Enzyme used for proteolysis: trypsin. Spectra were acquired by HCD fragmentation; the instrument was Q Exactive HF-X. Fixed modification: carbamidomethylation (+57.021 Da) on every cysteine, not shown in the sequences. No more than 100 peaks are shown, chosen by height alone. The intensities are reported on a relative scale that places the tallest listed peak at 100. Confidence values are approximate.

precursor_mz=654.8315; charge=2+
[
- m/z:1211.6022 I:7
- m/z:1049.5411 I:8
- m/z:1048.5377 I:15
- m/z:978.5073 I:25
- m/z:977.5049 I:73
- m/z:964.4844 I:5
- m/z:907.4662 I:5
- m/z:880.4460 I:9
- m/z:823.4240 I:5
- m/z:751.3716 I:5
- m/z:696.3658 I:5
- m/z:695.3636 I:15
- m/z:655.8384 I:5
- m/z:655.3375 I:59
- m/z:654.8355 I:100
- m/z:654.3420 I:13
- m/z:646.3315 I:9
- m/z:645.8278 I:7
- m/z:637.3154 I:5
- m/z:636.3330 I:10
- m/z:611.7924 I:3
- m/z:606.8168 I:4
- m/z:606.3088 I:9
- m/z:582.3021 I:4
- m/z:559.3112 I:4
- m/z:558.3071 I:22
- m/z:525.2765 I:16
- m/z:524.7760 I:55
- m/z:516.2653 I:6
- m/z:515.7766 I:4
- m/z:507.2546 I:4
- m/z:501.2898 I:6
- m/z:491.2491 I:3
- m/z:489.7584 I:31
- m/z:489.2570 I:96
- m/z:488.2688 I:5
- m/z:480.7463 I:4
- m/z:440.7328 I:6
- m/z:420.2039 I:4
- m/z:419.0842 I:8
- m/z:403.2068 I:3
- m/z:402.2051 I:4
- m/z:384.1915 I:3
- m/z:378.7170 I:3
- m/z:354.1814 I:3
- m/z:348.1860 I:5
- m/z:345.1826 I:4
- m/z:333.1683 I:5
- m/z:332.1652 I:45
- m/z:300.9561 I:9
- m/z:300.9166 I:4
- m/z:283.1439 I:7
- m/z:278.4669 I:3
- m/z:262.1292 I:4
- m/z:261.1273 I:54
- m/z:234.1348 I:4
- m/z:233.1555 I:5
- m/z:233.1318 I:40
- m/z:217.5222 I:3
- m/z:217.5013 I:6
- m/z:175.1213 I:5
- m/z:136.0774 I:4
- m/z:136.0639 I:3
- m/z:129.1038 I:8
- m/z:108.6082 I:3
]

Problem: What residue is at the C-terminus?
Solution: Residue: arginine (R).

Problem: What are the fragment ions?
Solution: y1+ +R (175.1213), y4+ +PTQ (501.2898), y5+ +G (558.3071), y6+ +H (695.3636), y6++ (348.1860), y7+ +Q (823.4240), y8+ +G (880.4460), y8++ (440.7328), y9+ +P (977.5049), y9++ (489.2570), y10+ +A (1048.5377), y10++ (524.7760), y11+ +Y (1211.6022), y11++ (606.3088), b2+ +PY (261.1273), b3+ +A (332.1652), b7+ (751.3716), y9-NH3++ (480.7463), y10-H2O++ (515.7766), y10-NH3++ (516.2653), a2+ (233.1318), precursor-H2O++ (645.8278), precursor++ (654.8355), internal PGQ (283.1439), internal APGQ (354.1814), internal GPTQ (384.1915), internal PGQH (420.2039), imm Y (136.0774), a2+ M+1 (234.1348), b2+ M+1 (262.1292), b3+ M+1 (333.1683), y9++ M+1 (489.7584), y10++ M+1 (525.2765), y5+ M+1 (559.3112), precursor-H2O++ M+1 (646.3315), precursor++ M+1 (655.3375), precursor++ M+2 (655.8384), y6+ M+1 (696.3658), y9+ M+1 (978.5073), y10+ M+1 (1049.5411)

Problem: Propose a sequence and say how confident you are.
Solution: PYAPGQHGPTQR
Confidence: 99%

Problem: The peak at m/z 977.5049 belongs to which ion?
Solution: Identity of m/z 977.5049: y9+ - the last 9 residues (PGQHGPTQR), charge 1+.

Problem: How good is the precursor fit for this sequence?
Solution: From the calculated m/z, 654.8258, an error of +8.7 ppm follows.

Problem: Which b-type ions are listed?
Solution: b2, b3 and b7.